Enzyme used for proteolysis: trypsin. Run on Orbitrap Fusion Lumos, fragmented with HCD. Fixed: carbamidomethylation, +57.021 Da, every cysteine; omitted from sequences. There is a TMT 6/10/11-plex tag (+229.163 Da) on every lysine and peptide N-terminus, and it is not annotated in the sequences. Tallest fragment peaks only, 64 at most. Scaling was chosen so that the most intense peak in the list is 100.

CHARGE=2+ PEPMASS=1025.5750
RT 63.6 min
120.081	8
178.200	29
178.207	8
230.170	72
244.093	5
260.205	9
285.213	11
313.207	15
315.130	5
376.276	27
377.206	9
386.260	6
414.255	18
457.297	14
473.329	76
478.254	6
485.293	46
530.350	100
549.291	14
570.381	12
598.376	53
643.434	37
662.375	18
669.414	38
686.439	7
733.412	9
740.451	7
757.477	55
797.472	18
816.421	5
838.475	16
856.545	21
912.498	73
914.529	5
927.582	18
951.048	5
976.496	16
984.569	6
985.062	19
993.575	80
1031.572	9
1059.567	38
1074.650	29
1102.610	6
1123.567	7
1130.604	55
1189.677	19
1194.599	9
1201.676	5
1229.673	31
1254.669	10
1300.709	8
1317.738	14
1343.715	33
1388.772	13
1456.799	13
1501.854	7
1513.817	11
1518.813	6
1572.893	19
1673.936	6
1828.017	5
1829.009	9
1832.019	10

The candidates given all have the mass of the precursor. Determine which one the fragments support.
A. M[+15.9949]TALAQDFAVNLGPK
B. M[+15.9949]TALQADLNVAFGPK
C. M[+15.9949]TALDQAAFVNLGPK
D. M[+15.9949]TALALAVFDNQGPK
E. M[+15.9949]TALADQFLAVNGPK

Selected: A, M[+15.9949]TALAQDFAVNLGPK. Matched ions (b and y): 22 for A, 14 for B, 17 for C, 13 for D and 17 for E.

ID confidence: 99%
Fragment annotation: 120.081 is imm F | 230.170 is cleaved tag | 244.093 is internal-QD | 315.130 is internal-AQD | 376.276 is y1 | 377.206 is b1 | 414.255 is b2-CH4SO | 473.329 is y2 | 478.254 is b2 | 485.293 is b3-CH4SO | 530.350 is y3 | 549.291 is b3 | 598.376 is b4-CH4SO | 643.434 is y4 | 662.375 is b4 | 669.414 is b5-CH4SO | 733.412 is b5 | 740.451 is y5-NH3 | 757.477 is y5 | 797.472 is b6-CH4SO | 856.545 is y6 | 912.498 is b7-CH4SO | 927.582 is y7 | 976.496 is b7 | 993.575 is precursor-CH4SO²⁺ | 1059.567 is b8-CH4SO | 1074.650 is y8 | 1123.567 is b8 | 1130.604 is b9-CH4SO | 1189.677 is y9 | 1194.599 is b9 | 1229.673 is b10-CH4SO | 1300.709 is y10-NH3 | 1317.738 is y10 | 1343.715 is b11-CH4SO | 1388.772 is y11 | 1456.799 is b12-CH4SO | 1501.854 is y12 | 1513.817 is b13-CH4SO | 1572.893 is y13 | 1673.936 is y14